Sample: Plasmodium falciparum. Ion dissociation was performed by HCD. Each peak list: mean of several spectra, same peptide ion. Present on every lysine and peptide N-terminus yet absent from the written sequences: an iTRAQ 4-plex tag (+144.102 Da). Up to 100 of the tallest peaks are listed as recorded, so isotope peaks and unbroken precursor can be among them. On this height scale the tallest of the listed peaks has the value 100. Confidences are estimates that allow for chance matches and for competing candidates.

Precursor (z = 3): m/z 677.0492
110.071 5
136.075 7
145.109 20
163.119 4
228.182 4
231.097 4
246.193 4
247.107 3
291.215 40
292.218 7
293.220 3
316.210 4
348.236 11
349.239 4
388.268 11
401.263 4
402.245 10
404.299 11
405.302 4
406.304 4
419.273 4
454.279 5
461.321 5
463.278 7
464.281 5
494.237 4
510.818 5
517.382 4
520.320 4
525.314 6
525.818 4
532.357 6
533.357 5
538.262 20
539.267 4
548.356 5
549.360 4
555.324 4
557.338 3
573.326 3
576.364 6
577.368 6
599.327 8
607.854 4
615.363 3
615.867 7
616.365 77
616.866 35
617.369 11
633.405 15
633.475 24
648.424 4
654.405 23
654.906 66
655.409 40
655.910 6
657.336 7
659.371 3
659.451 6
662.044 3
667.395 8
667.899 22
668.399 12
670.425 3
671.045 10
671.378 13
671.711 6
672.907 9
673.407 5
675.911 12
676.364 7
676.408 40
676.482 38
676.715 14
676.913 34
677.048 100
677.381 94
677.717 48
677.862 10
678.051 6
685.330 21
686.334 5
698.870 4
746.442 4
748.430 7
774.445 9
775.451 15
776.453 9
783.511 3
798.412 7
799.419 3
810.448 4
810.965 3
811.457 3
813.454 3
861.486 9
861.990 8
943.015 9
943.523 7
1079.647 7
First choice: YTEFIPNKDTIQK
Confidence: near certain
Mods: only the fixed ones
Share of listed intensity explained: 52%
Backbone bonds with an ion: 11 of 12
What each peak is:
y1: 291.215
y2: 419.273
y3: 532.357
y4: 633.405
y5: 748.430
y6++: 510.818
y8++: 616.365
y9++: 672.907
y10++: 746.442
y11++: 810.965
y12++: 861.486
b3: 538.262
b4: 685.330
b5: 798.412
b9++: 698.870
y2-H2O: 401.263
y2-NH3: 402.245
y8-NH3++: 607.854
a4: 657.336
parent-H2O+++: 671.045
parent+++: 677.048
internal PNKD: 599.327
internal PNKDTI: 813.454
immonium Y: 136.075
cleaved tag: 145.109
y1 M+1: 292.218
b3 M+1: 539.267
y8++ M+1: 616.866
y8++ M+2: 617.369
parent-H2O+++ M+1: 671.378
parent-H2O+++ M+2: 671.711
y9++ M+1: 673.407
parent+++ M+1: 677.381
parent+++ M+2: 677.717
parent+++ M+3: 678.051
b4 M+1: 686.334
b5 M+1: 799.419
y11++ M+1: 811.457
y12++ M+1: 861.990